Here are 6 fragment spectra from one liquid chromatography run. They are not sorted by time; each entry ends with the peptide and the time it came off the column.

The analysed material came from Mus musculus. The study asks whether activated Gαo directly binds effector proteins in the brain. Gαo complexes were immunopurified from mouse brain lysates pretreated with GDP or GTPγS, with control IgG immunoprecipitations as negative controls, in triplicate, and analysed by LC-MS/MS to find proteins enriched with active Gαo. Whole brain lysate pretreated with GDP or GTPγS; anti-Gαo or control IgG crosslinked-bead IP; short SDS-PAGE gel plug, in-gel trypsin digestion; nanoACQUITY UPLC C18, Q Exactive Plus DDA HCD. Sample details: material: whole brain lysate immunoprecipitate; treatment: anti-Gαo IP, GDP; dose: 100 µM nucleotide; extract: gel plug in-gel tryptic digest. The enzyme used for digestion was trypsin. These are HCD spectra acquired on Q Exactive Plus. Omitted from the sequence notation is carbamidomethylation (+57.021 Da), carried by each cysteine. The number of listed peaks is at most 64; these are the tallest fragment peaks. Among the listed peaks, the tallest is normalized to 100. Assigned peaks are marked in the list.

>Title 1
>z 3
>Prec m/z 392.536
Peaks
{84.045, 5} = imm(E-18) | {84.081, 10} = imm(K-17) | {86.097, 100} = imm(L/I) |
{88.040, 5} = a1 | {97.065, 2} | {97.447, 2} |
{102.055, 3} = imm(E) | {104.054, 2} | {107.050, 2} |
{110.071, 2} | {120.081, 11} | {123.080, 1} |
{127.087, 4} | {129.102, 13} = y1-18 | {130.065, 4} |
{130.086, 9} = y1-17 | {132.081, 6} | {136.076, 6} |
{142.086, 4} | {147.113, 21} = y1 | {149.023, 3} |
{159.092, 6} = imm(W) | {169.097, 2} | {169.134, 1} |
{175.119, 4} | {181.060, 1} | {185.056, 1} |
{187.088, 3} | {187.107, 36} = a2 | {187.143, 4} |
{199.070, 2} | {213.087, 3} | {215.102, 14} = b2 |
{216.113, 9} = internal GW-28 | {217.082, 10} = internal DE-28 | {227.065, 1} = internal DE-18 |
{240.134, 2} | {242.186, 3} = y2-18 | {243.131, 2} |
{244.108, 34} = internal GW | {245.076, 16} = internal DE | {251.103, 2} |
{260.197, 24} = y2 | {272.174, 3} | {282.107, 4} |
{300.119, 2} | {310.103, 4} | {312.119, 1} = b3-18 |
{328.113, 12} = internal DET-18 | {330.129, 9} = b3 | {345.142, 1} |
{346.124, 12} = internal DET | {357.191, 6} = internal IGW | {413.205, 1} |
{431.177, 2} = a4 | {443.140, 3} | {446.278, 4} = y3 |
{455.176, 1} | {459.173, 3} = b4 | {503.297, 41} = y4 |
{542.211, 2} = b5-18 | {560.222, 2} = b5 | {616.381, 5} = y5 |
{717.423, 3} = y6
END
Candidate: DVDETIGWIK
Estimated confidence: 99%
Retention time: 112.2 min

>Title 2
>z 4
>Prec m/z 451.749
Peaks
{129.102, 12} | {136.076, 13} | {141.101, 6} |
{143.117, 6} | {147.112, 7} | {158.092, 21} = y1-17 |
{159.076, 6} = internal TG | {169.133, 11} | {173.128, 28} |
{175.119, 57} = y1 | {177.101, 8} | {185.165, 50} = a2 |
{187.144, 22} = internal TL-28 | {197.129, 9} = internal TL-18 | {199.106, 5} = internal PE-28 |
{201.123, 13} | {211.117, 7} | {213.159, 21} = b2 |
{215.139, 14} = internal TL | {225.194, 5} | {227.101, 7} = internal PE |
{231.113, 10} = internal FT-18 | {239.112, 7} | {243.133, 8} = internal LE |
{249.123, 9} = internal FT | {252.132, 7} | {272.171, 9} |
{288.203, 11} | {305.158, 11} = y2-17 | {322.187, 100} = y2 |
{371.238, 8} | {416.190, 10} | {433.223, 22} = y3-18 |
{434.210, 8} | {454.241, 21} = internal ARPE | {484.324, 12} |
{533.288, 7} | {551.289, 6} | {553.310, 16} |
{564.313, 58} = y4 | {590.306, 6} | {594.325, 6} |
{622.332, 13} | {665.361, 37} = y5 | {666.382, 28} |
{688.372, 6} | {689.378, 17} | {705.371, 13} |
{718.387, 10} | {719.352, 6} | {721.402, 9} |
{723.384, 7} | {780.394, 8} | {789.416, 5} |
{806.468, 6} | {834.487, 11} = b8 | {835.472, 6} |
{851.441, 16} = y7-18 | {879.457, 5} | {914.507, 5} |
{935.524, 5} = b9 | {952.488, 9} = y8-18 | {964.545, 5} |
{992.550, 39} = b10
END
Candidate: LVARPEPATGFTLEFR
Estimated confidence: 99%
Retention time: 116.9 min

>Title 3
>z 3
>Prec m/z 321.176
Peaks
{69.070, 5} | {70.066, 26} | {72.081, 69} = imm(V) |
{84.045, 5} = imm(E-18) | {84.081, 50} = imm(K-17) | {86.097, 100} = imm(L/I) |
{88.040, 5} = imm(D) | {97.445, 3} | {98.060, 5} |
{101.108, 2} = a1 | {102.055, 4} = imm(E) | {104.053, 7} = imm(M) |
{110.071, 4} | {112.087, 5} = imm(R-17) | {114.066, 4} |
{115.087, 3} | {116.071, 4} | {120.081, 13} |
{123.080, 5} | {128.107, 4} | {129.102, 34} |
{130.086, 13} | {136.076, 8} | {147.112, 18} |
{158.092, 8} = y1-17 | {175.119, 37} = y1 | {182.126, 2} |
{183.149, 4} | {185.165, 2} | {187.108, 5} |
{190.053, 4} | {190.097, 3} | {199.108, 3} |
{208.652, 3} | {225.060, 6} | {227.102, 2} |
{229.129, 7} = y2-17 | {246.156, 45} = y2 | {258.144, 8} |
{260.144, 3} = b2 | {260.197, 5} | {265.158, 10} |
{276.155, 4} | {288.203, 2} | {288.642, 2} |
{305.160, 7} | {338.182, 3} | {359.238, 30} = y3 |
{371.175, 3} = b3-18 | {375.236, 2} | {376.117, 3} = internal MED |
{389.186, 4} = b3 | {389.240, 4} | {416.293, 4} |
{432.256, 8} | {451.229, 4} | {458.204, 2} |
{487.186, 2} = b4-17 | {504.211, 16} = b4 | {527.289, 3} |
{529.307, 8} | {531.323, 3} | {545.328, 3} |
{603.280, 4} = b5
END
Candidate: KMEDVIAR
Estimated confidence: 90%
Other contenders: IQDM[Oxidation]VAIR, 5%
More than one sequence is compatible with the scan.
Retention time: 41.9 min

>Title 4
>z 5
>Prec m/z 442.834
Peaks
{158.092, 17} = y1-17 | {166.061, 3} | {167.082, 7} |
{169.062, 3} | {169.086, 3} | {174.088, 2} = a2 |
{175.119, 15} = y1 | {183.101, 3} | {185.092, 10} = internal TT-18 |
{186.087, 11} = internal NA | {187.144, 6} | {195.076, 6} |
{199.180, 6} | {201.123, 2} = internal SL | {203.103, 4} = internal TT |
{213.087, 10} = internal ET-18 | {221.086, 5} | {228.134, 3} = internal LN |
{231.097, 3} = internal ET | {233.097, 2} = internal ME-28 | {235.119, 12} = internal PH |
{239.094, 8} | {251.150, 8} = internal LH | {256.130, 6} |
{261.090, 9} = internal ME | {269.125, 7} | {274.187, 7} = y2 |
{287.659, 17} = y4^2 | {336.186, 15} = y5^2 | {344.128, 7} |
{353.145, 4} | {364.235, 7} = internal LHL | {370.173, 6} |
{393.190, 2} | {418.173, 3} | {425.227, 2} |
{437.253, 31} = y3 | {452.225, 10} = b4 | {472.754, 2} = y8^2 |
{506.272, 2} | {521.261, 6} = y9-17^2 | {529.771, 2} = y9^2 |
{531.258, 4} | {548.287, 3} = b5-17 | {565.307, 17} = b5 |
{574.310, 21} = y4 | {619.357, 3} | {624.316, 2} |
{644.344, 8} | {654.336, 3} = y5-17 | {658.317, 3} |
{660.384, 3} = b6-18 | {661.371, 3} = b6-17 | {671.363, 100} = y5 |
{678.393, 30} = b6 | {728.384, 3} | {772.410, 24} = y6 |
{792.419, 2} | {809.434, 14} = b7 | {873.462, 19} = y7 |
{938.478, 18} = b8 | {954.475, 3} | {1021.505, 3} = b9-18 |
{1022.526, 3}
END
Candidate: NSLHLLMETLNATTPHYVR
Estimated confidence: 99%
Retention time: 139.9 min

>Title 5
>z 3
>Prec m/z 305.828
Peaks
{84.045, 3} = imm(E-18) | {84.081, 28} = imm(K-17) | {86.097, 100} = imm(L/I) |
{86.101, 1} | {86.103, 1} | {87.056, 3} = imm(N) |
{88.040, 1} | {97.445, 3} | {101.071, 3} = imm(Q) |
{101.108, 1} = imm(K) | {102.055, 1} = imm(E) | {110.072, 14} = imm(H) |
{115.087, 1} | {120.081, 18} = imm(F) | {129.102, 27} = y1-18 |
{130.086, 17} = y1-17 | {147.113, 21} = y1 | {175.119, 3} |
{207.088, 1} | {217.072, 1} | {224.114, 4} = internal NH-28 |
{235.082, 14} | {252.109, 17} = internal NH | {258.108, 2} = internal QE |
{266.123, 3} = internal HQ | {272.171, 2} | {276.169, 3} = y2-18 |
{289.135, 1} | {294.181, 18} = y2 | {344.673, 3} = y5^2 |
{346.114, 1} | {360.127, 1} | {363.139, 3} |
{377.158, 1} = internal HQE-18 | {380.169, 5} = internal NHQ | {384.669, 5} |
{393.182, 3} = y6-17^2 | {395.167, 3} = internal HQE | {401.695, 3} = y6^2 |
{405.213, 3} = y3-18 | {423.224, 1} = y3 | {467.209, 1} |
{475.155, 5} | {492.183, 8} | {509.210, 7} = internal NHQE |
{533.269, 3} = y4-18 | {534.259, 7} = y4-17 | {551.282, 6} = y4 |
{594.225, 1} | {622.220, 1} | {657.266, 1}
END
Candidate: LNHQEFK
Estimated confidence: 99%
Retention time: 25.8 min

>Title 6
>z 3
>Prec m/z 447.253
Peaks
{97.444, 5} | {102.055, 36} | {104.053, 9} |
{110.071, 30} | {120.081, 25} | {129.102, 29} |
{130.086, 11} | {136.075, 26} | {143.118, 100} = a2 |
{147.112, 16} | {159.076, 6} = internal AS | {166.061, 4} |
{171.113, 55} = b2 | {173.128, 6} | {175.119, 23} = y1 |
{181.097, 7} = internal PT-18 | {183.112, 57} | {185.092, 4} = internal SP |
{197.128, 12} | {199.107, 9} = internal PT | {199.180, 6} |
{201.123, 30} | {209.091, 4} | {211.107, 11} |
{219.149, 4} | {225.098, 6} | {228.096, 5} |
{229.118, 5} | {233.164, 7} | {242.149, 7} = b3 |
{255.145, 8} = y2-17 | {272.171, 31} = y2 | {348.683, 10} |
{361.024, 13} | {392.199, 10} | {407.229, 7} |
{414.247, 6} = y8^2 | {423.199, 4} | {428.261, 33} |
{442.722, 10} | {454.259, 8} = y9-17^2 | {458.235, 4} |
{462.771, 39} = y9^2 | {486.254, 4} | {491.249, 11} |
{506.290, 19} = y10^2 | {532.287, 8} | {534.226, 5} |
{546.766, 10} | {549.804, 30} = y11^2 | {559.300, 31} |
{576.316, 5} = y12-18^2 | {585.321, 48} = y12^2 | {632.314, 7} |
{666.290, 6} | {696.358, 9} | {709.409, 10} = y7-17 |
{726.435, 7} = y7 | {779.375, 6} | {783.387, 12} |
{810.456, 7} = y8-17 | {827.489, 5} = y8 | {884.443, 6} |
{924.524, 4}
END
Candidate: GLASSPTGGALRPR
Estimated confidence: 99%
Retention time: 51.9 min